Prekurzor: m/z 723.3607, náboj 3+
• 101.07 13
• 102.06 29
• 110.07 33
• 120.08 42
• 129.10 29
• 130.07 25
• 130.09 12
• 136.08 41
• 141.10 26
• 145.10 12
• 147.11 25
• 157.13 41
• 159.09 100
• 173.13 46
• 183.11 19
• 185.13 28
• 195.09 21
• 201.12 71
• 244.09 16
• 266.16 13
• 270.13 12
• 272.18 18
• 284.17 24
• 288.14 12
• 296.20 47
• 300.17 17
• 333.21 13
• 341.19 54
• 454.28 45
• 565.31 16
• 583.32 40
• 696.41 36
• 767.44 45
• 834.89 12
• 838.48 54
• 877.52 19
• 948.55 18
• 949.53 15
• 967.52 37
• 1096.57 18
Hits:
  ISIWTADGNNEEAALEIGHK	0.99
Mods: none; Formula: C94H146N26O33; Precursor error: +2.6 ppm; Share of listed intensity explained: 79%; Backbone bonds with an ion: 12 of 19; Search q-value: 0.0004; From protein: Eukaryotic translation initiation factor 4E1 (eIF4E1, P48598); Measured neutral mass: 2167.060 Da; Residues the ladder does not order: I1-S2, I3-W4, T5-N10
Fragment assignments: 147.11 -> y1 | 284.17 -> y2 | 341.19 -> y3 | 454.28 -> y4 | 583.32 -> y5 | 696.41 -> y6 | 767.44 -> y7 | 838.48 -> y8 | 967.52 -> y9 | 1096.57 -> y10 | 834.89 -> y16^2 | 201.12 -> b2 | 129.10 -> y1-H2O | 130.09 -> y1-NH3 | 266.16 -> y2-H2O | 565.31 -> y5-H2O | 183.11 -> b2-H2O | 296.20 -> b3-H2O | 173.13 -> a2 | 157.13 -> AL-CO internal | 185.13 -> AL internal | 195.09 -> GH internal | 244.09 -> NE internal | 272.18 -> IW-CO internal | 300.17 -> IW internal | 102.06 -> Imm-E | 110.07 -> Imm-H | 159.09 -> Imm-W

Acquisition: Taxonomy: Drosophila melanogaster. Proteins were subjected to digestion with trypsin. These are HCD spectra acquired on Q Exactive HF.